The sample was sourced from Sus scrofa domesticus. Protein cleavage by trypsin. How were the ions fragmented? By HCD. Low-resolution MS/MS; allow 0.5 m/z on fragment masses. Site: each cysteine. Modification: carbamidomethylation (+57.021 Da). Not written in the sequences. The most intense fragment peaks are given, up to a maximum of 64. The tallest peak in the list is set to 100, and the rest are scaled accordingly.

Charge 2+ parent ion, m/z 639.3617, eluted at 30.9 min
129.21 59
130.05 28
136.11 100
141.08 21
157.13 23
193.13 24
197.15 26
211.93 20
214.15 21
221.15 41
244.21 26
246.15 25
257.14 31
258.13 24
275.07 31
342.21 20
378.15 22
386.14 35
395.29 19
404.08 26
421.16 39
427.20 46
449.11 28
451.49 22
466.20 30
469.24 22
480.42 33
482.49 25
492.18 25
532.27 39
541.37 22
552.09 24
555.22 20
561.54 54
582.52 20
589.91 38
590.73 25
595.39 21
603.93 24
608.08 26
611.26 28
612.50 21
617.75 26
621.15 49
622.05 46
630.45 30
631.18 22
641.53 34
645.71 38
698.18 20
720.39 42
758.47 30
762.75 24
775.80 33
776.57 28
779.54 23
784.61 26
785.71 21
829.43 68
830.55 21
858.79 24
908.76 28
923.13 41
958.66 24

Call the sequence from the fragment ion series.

Precursor (2+) at m/z 639.3617: neutral mass 1276.709 Da.

y-ion ladder, read starting at the C-terminus, from H2O plus a proton (19.018):
y2 275.07: +256.05 = maybe K/Q + K/Q
y3 404.08: +129.01 = E
y4 532.27: +128.19 = K/Q
y6 758.47: +226.20 = a gap consistent with E + P, or L/I + L/I
y7 829.43: +70.96 = A
y8 958.66: +129.23 = E
Delta (MH+ - last y): 319.06 = a gap consistent with R + Y

b-ion series, N-terminus onward, starting at 1.007 (a proton):
b 157.13: +156.12 = a gap consistent with R, or G + V
b 449.11: +291.98 = a gap consistent with E + Y

The complement of y 958.66 lies 162.93 from b 157.13: Y

These singly charged ions give only part of the sequence: <gap 156.12>YEA<gap 226.20>(K/Q)E<gap 256.05>.

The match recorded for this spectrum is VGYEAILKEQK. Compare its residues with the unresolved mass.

156.12 = VG (calculated 156.090)
226.20 = IL (calculated 226.168)
256.05 = QK (calculated 256.154)
Peptide mass: 1276.703 Da (calculated).

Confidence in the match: firm, 99%
Explained peaks:
- 136.11: Y immonium
- 829.43: y7
- 129.21: a2 or y1-H2O
- 561.54: y9^2+
- 532.27: y4
- 589.91: y10^2+
- 275.07: y2
- 257.14: y2-H2O
- 758.47: y6
- 630.45: p-H2O^2+
- 449.11: b4
- 404.08: y3
- 958.66: y8
- 157.13: b2
- 830.55: y7 13C